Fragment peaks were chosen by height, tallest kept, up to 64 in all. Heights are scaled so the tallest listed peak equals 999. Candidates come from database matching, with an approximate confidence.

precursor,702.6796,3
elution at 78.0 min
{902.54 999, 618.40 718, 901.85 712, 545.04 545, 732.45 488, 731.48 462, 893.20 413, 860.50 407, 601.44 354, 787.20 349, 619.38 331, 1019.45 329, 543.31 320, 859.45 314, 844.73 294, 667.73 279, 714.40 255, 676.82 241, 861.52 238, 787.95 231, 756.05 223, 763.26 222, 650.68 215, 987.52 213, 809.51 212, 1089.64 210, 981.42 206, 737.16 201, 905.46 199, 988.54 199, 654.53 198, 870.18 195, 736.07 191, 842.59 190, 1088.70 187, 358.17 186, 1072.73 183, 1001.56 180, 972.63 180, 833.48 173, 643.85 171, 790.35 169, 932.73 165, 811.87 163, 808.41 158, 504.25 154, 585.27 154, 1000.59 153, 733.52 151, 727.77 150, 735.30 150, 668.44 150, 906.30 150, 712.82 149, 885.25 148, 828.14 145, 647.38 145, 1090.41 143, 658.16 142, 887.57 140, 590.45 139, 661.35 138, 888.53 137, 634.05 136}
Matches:
  [Formyl]-YLNDEELITQQLNDLEK (prob. 50%)
  none of these (prob. 50%)
Annotation: 504.25: y4 | 545.04: y9^2 | 601.44: y10^2 | 618.40: y5 | 619.38: y5+i | 658.16: y11^2 | 731.48: y6 | 787.20: y13^2 | 844.73: y14^2 | 859.45: y7 | 901.85: y15^2 | 905.46: b7 | 987.52: y8 | 1088.70: y9

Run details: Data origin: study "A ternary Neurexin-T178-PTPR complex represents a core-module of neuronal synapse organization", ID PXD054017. Organisms in this study: Mus musculus and Rattus norvegicus. Conditions of this sample: material: brain membrane fraction; treatment: affinity purification with anti-RTN4R; method: Orbitrap Elite, CID top10. The proteins underwent trypsin digestion. Fragment m/z values are accurate only to about 0.5.